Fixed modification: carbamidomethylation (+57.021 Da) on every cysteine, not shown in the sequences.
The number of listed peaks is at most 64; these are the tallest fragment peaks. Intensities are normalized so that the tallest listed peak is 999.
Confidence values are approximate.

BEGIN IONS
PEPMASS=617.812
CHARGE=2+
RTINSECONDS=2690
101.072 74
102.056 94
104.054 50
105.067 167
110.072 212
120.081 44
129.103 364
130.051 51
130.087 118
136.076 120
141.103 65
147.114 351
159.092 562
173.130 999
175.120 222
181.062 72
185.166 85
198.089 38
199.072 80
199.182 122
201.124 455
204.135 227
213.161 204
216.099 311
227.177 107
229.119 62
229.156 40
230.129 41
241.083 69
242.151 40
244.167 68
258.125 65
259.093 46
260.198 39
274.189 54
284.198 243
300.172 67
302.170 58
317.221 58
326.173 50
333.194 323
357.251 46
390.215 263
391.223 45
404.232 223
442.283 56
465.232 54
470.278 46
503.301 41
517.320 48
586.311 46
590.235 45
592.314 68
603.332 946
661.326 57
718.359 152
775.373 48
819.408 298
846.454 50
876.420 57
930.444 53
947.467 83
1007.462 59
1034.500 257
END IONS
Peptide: SLSQTDPTMVR (99%)
Monoisotopic mass: 1233.6023 Da | Intensity explained: 40% | Backbone bonds with an ion: 7 of 10 | Protein's organism: Candida albicans | Precursor neutral mass: 1233.609 Da | Order taken from the database: S1-L2, P7-M9
Matched peaks:
- 101.072: Imm-Q
- 104.054: Imm-M
- 173.130: a2
- 175.120: y1
- 201.124: b2
- 274.189: y2
- 302.170: y5++
- 465.232: y8-H2O++
- 586.311: y5-NH3
- 603.332: y5
- 718.359: y6
- 819.408: y7
- 930.444: y8-NH3
- 947.467: y8
- 1034.500: y9

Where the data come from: Organism of origin: Candida albicans. The sample: material: isolated mitochondria; extract: FASP trypsin digest. Proteins were subjected to digestion with trypsin. Measured on LTQ Orbitrap Elite (HCD).